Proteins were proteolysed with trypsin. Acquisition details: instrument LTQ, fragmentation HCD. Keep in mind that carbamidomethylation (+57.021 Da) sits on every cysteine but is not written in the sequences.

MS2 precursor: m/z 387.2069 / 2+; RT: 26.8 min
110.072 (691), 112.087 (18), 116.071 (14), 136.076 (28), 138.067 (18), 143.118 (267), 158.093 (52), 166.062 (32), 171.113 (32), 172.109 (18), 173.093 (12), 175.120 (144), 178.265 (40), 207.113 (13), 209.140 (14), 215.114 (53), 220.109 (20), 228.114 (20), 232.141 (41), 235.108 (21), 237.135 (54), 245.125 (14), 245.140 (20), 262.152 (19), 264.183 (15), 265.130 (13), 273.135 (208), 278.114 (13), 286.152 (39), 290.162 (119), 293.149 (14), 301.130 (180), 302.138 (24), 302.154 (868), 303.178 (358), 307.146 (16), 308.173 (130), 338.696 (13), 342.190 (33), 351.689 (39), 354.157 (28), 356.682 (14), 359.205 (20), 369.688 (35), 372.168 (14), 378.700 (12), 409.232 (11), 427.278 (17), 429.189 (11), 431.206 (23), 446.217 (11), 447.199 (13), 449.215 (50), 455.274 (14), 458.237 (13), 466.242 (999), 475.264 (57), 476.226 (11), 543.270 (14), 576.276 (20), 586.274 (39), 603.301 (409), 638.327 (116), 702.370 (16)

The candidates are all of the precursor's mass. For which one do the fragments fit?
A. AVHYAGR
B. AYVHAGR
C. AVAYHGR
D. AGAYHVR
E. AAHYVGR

A. Series b and y, matched ions: 10 for A, 6 for B, 7 for C, 3 for D and 4 for E.

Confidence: 99%
Marked peaks: H immonium at 110.072, R-NH3 immonium at 112.087, Y immonium at 136.076, a2 at 143.118, y1-NH3 at 158.093, b2 at 171.113, y1 at 175.120, int. YA-CO at 207.113, int. VH-CO at 209.140, y2-NH3 at 215.114, y2 at 232.141, int. YA at 235.108, int. VH at 237.135, int. HY-CO at 273.135, y3-NH3 at 286.152, b3-H2O at 290.162, int. HY at 301.130, y5++ at 302.154, y3 at 303.178, b3 at 308.173, y6++ at 351.689, int. HYA at 372.168, int. HYAG at 429.189, y4-NH3 at 449.215, y4 at 466.242, y5-NH3 at 586.274, y5 at 603.301, y6 at 702.370